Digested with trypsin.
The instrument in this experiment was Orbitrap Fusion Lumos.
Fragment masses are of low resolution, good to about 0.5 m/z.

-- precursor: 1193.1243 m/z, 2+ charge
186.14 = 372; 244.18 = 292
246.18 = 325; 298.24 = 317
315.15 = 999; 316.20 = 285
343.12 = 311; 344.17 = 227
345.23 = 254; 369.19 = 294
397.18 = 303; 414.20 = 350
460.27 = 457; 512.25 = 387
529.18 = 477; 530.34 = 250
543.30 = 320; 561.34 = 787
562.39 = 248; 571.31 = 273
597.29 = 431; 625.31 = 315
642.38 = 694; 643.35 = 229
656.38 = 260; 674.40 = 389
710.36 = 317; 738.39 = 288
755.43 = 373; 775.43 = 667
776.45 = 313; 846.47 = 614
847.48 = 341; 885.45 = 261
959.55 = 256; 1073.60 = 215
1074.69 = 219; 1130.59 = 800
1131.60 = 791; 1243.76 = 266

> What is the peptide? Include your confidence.
ANEVDLLEEELGNLATLTDVVK
Confidence in the match: almost certain

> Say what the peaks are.
186.14 is b2; 246.18 is y2; 315.15 is b3; 345.23 is y3; 397.18 is b4-17; 414.20 is b4; 460.27 is y4; 512.25 is b5-17; 529.18 is b5; 561.34 is y5; 562.39 is y5 iso1; 625.31 is b6-17; 642.38 is b6; 643.35 is b6 iso1; 656.38 is y6-18; 674.40 is y6; 738.39 is b7-17; 755.43 is b7; 775.43 is y7; 776.45 is y7 iso1; 846.47 is y8; 847.48 is y8 iso1; 959.55 is y9; 1073.60 is y10; 1130.59 is y11; 1243.76 is y12

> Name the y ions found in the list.
y2, y3, y4, y5, y6, y7, y8, y9, y10, y11 and y12.

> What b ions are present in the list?
b2, b3, b4, b5, b6 and b7.

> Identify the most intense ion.
m/z 315.15 is due to b3, that is, the first 3 residues (ANE), charge 1+.

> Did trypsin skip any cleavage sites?
The peptide contains none.